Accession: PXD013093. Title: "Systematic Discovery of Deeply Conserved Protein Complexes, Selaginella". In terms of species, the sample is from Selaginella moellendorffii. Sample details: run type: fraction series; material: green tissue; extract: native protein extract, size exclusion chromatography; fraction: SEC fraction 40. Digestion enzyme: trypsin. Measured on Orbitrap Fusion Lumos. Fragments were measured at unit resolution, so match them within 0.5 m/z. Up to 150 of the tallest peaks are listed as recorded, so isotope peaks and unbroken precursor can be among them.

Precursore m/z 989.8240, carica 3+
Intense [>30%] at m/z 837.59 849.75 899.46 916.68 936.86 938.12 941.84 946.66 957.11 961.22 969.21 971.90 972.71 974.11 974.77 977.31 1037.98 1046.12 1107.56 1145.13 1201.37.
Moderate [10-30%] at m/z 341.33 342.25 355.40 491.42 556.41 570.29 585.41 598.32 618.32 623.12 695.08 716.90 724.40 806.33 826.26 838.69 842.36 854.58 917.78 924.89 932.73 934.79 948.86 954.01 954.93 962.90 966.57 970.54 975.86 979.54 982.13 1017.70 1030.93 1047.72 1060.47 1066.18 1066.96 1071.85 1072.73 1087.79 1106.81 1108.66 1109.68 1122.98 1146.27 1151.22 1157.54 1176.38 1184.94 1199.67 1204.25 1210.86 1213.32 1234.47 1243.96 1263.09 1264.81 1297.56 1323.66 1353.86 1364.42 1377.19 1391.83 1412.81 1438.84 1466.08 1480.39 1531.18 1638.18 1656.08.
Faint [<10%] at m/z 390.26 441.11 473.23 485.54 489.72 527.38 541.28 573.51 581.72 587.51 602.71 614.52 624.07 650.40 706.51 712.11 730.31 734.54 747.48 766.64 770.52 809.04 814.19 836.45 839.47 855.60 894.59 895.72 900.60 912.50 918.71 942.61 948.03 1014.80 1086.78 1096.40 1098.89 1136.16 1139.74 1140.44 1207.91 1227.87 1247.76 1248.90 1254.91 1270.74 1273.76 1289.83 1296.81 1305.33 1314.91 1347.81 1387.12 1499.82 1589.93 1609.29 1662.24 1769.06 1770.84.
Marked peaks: y7 = 730.31, y11 = 1199.67, y15 2+ = 809.04, y20 2+ = 1037.98, y21 2+ +G = 1066.18, y23 2+ +GI = 1151.22, y24 2+ +I = 1207.91, b7 = 724.40, b8 +I = 837.59, b9 +G = 894.59, b19 2+ = 941.84, y5-NH3 = 527.38, y14-H2O 2+ = 734.54, b21-H2O 2+ = 1017.70, y8 or y17 2+ = 916.68, b8 isotope = 838.69
Best match: AGFYDIGIGAGLESMTANLVAWEGSVNPK - good, 90%
Formula: C133H203N33O42S; Theoretical neutral mass: 2966.4484 Da; Error: +0.6 ppm; Share of listed intensity explained: 12%; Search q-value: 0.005; Precursor neutral mass: 2966.450 Da